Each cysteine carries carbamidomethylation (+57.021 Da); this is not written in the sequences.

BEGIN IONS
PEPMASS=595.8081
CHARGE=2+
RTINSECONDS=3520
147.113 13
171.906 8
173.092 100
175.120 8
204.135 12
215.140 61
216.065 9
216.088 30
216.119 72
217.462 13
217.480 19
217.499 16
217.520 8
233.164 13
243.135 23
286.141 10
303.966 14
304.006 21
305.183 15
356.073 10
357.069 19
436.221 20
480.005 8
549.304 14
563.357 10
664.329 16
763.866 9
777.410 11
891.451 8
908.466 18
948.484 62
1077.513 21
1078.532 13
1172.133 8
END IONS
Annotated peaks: y_1 = 147.113, y_2 = 204.135, y_3 = 305.183, y_4 = 436.221, y_5 = 549.304, y_6 = 664.329, y_7 = 777.410, y_8 = 891.451, y_9 = 948.484, y_10 = 1077.513, b_2 = 243.135, a_2 = 215.140
Leading candidate: LEGNLDIMTGK, probability 99%
Modifications: none
Elemental formula: C50H87N13O18S
Calculated monoisotopic mass: 1189.6013 Da
Bond coverage: 10 of 10
Source protein: Cyclic nucleotide-gated channel cone photoreceptor subunit alpha isoform X1 (cnga3a, A0A8M2BDH8)
Species: Danio rerio
Precursor neutral mass: 1189.602 Da
Order not fixed by the main ion series: none

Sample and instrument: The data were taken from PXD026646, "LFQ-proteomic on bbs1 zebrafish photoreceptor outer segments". organism=Danio rerio. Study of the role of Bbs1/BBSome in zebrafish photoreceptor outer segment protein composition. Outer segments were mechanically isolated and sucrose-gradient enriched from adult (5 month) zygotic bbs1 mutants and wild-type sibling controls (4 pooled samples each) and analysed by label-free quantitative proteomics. Recorded for this sample: material: photoreceptor outer segments (retina); genotype: wild type sibling; time: adult, 5 months; extract: sucrose gradient enriched outer segments. Cleaved with trypsin. Spectra were acquired by HCD fragmentation; the instrument was Q Exactive HF.